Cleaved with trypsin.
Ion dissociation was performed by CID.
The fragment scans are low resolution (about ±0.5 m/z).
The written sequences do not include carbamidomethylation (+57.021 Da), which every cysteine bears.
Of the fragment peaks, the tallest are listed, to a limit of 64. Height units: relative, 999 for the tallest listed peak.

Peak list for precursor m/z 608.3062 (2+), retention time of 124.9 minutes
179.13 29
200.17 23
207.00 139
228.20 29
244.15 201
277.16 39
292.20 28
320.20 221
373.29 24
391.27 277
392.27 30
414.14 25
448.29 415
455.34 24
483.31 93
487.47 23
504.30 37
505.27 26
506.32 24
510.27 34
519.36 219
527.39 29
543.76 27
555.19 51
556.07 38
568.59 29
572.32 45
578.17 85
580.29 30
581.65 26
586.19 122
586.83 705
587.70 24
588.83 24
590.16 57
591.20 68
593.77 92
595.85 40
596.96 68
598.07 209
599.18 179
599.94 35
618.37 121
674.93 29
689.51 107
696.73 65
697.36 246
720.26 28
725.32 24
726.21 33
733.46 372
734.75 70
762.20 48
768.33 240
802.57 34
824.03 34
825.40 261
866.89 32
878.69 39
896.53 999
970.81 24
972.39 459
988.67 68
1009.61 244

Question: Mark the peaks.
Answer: a1 179.13; b1 207.00; y2 244.15; a2 292.20; b2 320.20; y3-H2O 373.29; y3 391.27; y3 M+1 392.27; y4 448.29; a3 455.34; b3 483.31; y5 519.36; b4-H2O 580.29; y6 618.37; b5 697.36; y7 733.46; b6 768.33; b7 825.40; y8 896.53; b8 972.39; y9 1009.61

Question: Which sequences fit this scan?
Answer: (+43.01)-YIYDVAGFPK
Probability: 0.90

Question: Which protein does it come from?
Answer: Ferredoxin--NADP reductase 2 (yumC, O05268), residues 54 to 63.

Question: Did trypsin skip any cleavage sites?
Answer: No missed cleavages.

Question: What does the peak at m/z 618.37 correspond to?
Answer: m/z 618.37 is assigned as y6, that is, the last 6 residues (VAGFPK), charge 1+.

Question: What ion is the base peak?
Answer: m/z 896.53 is due to y8, that is, the last 8 residues (YDVAGFPK), charge 1+.